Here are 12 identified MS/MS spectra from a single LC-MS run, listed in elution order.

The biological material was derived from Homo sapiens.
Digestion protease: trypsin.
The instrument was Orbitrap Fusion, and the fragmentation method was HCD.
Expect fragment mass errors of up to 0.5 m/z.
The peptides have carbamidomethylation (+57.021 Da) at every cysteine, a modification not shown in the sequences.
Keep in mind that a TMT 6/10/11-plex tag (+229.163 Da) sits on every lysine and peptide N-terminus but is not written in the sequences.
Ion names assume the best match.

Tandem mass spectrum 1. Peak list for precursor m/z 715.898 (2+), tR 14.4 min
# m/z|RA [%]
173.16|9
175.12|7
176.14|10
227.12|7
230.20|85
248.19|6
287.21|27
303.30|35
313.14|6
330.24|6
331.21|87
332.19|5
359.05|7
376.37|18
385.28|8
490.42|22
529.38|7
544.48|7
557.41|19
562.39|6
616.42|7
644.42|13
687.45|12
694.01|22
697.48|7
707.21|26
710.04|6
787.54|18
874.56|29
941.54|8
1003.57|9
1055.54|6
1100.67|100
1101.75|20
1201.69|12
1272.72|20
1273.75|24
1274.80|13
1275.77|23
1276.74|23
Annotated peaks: 376.37: y1 +K | 490.42: y2 +N | 359.05: y4(2+) +PE | 787.54: y5 +A | 874.56: y6 +S | 1003.57: y7 +E | 1100.67: y8 +P | 331.21: b1 +T | 557.41: b3 +PE | 644.42: b4 +S | 941.54: b7 +APE | 1055.54: b8 +N | 385.28: y5-18(2+) | 697.48: b5-18 | 303.30: a1 | 529.38: a3 | 616.42: a4 | 687.45: a5 | 707.21: p-18(2+) | 1101.75: y8+i
Leading candidate: TPESAPENK
How sure: 99%
Mods: only the fixed ones
Formula: C56[13C]8H105N13[15N]2O21
Explained intensity: 59%
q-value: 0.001
Observed mass: 1429.781 Da

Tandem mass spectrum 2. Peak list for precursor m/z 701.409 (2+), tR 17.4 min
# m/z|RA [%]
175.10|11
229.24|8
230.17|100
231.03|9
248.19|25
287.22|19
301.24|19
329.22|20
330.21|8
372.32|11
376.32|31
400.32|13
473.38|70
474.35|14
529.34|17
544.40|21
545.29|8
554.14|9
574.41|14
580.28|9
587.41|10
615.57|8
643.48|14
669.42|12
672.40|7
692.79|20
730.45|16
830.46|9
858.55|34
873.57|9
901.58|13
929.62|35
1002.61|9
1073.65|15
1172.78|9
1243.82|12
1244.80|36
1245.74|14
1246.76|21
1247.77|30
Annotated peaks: 376.32: y1 +K | 473.38: y2 +P | 544.40: y3 +A | 672.40: y4 +Q | 873.57: y6 +NS | 1002.61: y7 +E | 287.22: b1 +G | 400.32: b2 +I | 529.34: b3 +E | 643.48: b4 +N | 730.45: b5 +S | 858.55: b6 +Q | 929.62: b7 +A | 372.32: a2 | 615.57: a4 | 830.46: a6 | 901.58: a7 | 474.35: y2+i | 545.29: y3+i
Leading candidate: GIENSQAPK
How sure: 99%
Mods: only the fixed ones
Formula: C55[13C]8H106N14[15N]2O19
Explained intensity: 47%
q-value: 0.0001
Observed mass: 1400.803 Da

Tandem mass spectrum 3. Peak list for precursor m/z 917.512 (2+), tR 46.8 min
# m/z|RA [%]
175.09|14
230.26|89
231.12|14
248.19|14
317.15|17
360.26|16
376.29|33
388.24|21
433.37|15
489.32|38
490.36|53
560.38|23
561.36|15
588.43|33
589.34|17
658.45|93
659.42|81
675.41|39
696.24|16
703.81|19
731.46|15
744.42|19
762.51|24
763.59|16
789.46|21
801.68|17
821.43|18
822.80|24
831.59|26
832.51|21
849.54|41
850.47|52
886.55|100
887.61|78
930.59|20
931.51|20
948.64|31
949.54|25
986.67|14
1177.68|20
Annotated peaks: 376.29: y1 +K | 433.37: y2 +G | 490.36: y3 +G | 561.36: y4 +A | 658.45: y5 +P | 789.46: y6 +M | 886.55: y7 +P | 317.15: b1 +S | 388.24: b2 +A | 489.32: b3 +T | 588.43: b4 +V | 675.41: b5 +S | 762.51: b6 +S | 849.54: b7 +S | 948.64: b8 +V | 744.42: b6-18 | 930.59: b8-18 | 360.26: a2 | 560.38: a4 | 589.34: b4+i
Leading candidate: SATVSSSVPMPAGGK
How sure: 99%
Mods: only the fixed ones
Formula: C73[13C]8H138N18[15N]2O25S
Explained intensity: 53%
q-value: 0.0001
Observed mass: 1833.009 Da

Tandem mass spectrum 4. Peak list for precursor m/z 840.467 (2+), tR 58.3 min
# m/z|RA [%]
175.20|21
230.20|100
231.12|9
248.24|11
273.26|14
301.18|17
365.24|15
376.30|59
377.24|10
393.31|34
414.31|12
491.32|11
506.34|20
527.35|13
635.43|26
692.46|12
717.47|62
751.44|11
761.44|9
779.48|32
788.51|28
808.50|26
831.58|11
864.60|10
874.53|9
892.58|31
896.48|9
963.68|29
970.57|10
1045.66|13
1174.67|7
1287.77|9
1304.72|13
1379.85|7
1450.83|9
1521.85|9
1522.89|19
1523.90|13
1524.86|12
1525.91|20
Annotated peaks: 376.30: y1 +K | 491.32: y2 +D | 717.47: y4 +PE | 788.51: y5 +A | 1045.66: y8 +GSI | 1174.67: y9 +E | 1287.77: y10 +L | 393.31: b1 +Y | 506.34: b2 +L | 635.43: b3 +E | 692.46: b4 +G | 779.48: b5 +S | 892.58: b6 +I | 963.68: b7 +A | 1304.72: b10 +PED | 970.57: y7-18 | 761.44: b5-18 | 874.53: b6-18 | 365.24: a1 | 751.44: a5 | 864.60: a6 | 831.58: p-18(2+) | 377.24: y1+i
Leading candidate: YLEGSIAPEDK
How sure: 99%
Mods: only the fixed ones
Formula: C70[13C]8H124N14[15N]2O24
Explained intensity: 60%
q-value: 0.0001
Observed mass: 1678.919 Da

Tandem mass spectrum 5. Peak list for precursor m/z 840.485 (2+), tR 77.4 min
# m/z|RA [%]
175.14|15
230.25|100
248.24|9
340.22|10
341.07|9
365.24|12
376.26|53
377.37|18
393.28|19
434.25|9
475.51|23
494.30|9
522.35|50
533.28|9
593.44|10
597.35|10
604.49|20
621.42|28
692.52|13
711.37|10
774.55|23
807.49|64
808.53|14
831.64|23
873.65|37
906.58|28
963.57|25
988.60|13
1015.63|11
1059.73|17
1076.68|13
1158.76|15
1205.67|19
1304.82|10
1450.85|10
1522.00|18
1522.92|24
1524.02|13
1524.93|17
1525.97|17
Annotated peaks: 376.26: y1 +K | 475.51: y2 +V | 604.49: y3 +E | 774.55: y5 +GI | 873.65: y6 +V | 988.60: y7 +D | 1059.73: y8 +A | 1158.76: y9 +V | 393.28: b1 +Y | 522.35: b2 +E | 621.42: b3 +V | 692.52: b4 +A | 807.49: b5 +D | 906.58: b6 +V | 963.57: b7 +G | 1076.68: b8 +I | 1205.67: b9 +E | 1304.82: b10 +V | 365.24: a1 | 494.30: a2 | 593.44: a3 | 831.64: p-18(2+) | 377.37: y1+i | 808.53: b5+i
Leading candidate: YEVADVGIEVK
How sure: 99%
Mods: only the fixed ones
Formula: C71[13C]8H128N14[15N]2O23
Explained intensity: 66%
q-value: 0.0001
Observed mass: 1678.955 Da

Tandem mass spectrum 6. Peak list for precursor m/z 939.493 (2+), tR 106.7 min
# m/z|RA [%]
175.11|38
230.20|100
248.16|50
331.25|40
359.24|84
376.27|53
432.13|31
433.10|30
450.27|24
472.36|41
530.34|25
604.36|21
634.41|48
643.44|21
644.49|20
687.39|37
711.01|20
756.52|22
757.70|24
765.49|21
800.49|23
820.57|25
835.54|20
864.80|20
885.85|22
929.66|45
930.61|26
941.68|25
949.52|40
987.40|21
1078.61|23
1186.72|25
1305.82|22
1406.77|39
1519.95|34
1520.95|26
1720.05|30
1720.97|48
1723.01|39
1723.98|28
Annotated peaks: 175.11: y1 +R | 450.27: y3 +QF | 820.57: y6 +QLE | 949.52: y7 +E | 1078.61: y8 +E | 1305.82: y10 +NL | 1406.77: y11 +T | 1519.95: y12 +I | 359.24: b1 +E | 472.36: b2 +I | 687.39: b4 +TN | 800.49: b5 +L | 929.66: b6 +E | 1186.72: b8 +EQ | 432.13: y3-18 | 331.25: a1 | 1520.95: y12+i
Leading candidate: EITNLEEQLEQFR
How sure: 99%
Mods: only the fixed ones
Formula: C79[13C]4H133N20[15N]O28
Explained intensity: 45%
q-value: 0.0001
Observed mass: 1876.971 Da

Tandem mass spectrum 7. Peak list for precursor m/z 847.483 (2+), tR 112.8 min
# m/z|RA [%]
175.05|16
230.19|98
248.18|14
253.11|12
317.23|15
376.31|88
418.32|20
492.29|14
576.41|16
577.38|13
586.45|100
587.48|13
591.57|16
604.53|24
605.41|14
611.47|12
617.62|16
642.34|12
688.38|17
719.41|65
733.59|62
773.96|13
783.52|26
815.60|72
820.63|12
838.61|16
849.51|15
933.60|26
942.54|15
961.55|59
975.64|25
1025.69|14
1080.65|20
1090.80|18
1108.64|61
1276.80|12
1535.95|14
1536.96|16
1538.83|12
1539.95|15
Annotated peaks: 376.31: y1 +K | 586.45: y3 +PL | 733.59: y4 +F | 975.64: y6 +EI | 1090.80: y7 +D | 1276.80: y8 +W | 317.23: b1 +S | 418.32: b2 +T | 604.53: b3 +W | 719.41: b4 +D | 961.55: b6 +EI | 1108.64: b7 +F | 576.41: a3 | 933.60: a6 | 1080.65: a7 | 838.61: p-18(2+) | 587.48: y3+i
Leading candidate: STWDEIFPLK
How sure: 99%
Mods: only the fixed ones
Formula: C75[13C]8H126N14[15N]2O21
Explained intensity: 57%
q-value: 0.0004
Observed mass: 1692.951 Da

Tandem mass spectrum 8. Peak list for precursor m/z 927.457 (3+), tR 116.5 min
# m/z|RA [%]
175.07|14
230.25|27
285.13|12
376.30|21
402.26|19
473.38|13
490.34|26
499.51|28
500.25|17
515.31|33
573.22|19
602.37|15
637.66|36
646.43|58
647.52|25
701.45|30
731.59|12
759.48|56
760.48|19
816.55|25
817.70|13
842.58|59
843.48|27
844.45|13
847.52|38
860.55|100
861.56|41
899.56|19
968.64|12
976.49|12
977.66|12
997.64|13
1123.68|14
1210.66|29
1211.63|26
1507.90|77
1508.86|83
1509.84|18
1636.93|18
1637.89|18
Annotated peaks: 175.07: y1 +R | 847.52: y7 | 976.49: y8 +E | 1123.68: y9 +F | 1210.66: y10 +S | 1507.90: y13 +PSI | 1636.93: y14 +E | 402.26: b2 +GD | 515.31: b3 +I | 646.43: b4 +M | 759.48: b5 +I | 860.55: b6 +T | 997.64: b7 +H | 499.51: b7(2+) | 573.22: b8(2+) +F | 637.66: b9(2+) +E | 500.25: y4-17 | 842.58: b6-18 | 731.59: a5 | 647.52: b4+i | 760.48: b5+i | 843.48: b6-18+i | 861.56: b6+i | 1211.63: y10+i | 1508.86: y13+i | 1637.89: y14+i
Leading candidate: GDIMITHFEPSISFEGLCNEVR
How sure: 99%
Mods: only the fixed ones
Formula: C119[13C]4H191N30[15N]O38S2
Explained intensity: 78%
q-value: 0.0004
Observed mass: 2779.349 Da

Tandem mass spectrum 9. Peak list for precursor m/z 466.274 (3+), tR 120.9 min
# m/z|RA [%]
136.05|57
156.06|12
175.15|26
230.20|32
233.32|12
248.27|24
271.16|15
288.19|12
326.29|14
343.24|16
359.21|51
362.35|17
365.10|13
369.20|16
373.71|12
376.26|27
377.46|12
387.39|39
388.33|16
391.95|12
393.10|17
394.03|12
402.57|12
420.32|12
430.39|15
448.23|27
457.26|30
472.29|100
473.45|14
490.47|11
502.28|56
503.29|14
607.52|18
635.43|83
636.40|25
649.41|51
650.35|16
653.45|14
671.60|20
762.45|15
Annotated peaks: 175.15: y1 +R | 288.19: y2 +L | 387.39: y3 +V | 502.28: y4 +D | 649.41: y5 +F | 762.45: y6 +L | 359.21: b1 +E | 472.29: b2 +L | 635.43: b3 +Y | 448.23: b5(2+) +LF | 271.16: y2-17 | 136.05: Imm-Y | 473.45: b2+i | 503.29: y4+i | 636.40: b3+i | 650.35: y5+i
Leading candidate: ELYLFDVLR
How sure: 99%
Mods: only the fixed ones
Formula: C64[13C]4H106N13[15N]O17
Explained intensity: 60%
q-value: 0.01
Observed mass: 1395.800 Da

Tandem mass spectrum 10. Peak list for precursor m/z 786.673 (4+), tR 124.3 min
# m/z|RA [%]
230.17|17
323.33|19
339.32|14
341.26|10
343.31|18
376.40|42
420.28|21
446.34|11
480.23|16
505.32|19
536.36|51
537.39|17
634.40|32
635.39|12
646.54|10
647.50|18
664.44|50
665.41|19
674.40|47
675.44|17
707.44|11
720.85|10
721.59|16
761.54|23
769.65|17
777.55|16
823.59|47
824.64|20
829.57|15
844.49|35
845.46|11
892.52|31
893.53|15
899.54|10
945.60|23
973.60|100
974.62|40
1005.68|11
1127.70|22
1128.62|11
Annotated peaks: 376.40: y1 +K | 536.36: y2 +C | 664.44: y3 +Q | 777.55: y4 +I | 892.52: y5 +D | 1005.68: y6 +L | 769.65: y11(2+) | 446.34: b2 +SE | 674.40: b4 +LD | 844.49: b6 +LG | 973.60: b7 +E | 1127.70: b9 +PG | 945.60: a7 | 537.39: y2+i | 665.41: y3+i | 675.44: b4+i | 845.46: b6+i | 893.53: y5+i | 974.62: b7+i | 1128.62: b9+i
Leading candidate: SELDLGEPGPPGVEPPPQLLDIQCK
How sure: 99%
Mods: only the fixed ones
Formula: C134[13C]8H229N31[15N]2O44S
Explained intensity: 62%
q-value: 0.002
Observed mass: 3142.663 Da

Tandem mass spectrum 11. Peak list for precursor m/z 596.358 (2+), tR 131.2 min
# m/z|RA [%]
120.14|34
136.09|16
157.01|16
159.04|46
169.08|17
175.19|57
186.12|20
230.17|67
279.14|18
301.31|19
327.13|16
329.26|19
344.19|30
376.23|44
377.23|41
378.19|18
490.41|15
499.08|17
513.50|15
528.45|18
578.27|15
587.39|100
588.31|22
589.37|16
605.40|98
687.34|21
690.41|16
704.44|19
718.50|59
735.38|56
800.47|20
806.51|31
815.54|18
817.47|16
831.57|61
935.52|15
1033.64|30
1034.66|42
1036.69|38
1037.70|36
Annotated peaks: 175.19: y1 +R | 815.54: y6 | 490.41: b2 +FL | 605.40: b3 +D | 718.50: b4 +L | 831.57: b5 +L | 344.19: y2-17 | 120.14: Imm-F | 159.04: Imm-W
Leading candidate: FLDLLWR
How sure: 98%
Mods: only the fixed ones
Formula: C56[13C]4H91N12[15N]O12
Explained intensity: 33%
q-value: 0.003
Observed mass: 1190.701 Da

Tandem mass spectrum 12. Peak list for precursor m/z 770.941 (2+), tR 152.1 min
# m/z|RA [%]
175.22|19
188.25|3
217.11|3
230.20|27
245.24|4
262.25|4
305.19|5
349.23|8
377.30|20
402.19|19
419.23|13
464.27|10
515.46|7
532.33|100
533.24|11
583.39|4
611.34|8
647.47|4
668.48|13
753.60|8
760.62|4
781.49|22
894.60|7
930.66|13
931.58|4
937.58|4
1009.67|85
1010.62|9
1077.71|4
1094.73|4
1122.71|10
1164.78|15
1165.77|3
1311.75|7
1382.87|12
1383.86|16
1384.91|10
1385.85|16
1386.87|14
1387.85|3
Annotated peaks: 175.22: y1 +R | 419.23: y3 +PF | 532.33: y4 +L | 647.47: y5 +D | 760.62: y6 +L | 930.66: y8 +GL | 1077.71: y9 +F | 1164.78: y10 +S | 377.30: b1 +F | 464.27: b2 +S | 611.34: b3 +F | 668.48: b4 +G | 781.49: b5 +L | 894.60: b6 +L | 1009.67: b7 +D | 1122.71: b8 +L | 305.19: y2-17 | 402.19: y3-17 | 515.46: y4-17 | 349.23: a1 | 583.39: a3 | 753.60: a5 | 1094.73: a8 | 533.24: y4+i | 931.58: y8+i | 1010.62: b7+i | 1165.77: y10+i
Leading candidate: FSFGLLDLPFR
How sure: 99%
Mods: only the fixed ones
Formula: C73[13C]4H114N15[15N]O17
Explained intensity: 78%
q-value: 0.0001
Observed mass: 1539.867 Da